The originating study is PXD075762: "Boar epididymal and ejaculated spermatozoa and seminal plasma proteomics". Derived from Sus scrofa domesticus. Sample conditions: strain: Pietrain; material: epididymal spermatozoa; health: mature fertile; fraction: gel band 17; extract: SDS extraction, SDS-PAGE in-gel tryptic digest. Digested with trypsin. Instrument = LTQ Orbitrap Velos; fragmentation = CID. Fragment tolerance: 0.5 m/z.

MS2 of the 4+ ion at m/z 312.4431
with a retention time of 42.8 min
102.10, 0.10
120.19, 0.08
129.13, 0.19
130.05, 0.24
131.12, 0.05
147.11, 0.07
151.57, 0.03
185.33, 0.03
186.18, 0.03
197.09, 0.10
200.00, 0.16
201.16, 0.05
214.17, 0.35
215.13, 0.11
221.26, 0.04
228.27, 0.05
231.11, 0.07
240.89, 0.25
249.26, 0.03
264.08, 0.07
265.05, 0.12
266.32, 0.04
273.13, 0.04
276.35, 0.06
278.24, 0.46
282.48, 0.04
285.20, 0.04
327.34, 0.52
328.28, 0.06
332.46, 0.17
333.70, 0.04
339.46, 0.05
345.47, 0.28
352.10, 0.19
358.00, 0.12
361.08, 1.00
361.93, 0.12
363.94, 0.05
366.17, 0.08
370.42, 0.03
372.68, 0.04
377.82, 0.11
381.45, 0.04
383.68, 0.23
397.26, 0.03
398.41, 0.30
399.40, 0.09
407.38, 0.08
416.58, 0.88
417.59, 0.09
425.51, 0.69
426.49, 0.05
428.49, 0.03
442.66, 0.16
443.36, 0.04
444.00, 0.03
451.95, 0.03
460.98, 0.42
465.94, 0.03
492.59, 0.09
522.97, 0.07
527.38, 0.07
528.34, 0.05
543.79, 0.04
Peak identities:
332.46 y3 +GKK
361.08 y6 2+ +LFK
425.51 y7 2+ +E
460.98 y8 2+ +A
345.47 y9 3+ +L
383.68 y10 3+ +N
214.17 b2 +VN
327.34 b3 +L
398.41 b4 +A
527.38 b5 +E
120.19 immonium F
399.40 b4 13C
Rank 1: VNLAELFKGKK
Chance of being right: 0.99
Not ruled out: nothing close
Mods: none; Mass error: -1.0 ppm